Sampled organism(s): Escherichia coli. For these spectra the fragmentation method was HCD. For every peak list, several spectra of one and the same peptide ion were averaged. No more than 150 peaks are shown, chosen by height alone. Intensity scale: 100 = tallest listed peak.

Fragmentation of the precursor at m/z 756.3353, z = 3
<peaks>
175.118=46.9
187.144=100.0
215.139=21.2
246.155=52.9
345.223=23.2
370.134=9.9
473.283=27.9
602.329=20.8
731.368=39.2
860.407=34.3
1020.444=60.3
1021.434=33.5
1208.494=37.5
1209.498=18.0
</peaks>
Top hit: TINDSAISEQGMC(cam)EEEQVAR
Assignment confidence: firm, 99%
Matched intensity: 98% | Bonds covered: 10 of 19 | Source protein: Transcriptional regulator LsrR (lsrR, P76141) | Organism: Escherichia coli
Assignments: 175.12: y1; 246.16: y2; 345.22: y3; 473.28: y4; 602.33: y5; 731.37: y6; 860.41: y7; 1020.44: y8; 1208.49: y10; 215.14: b2; 187.14: a2; 1021.43: y8 iso1; 1209.50: y10 iso1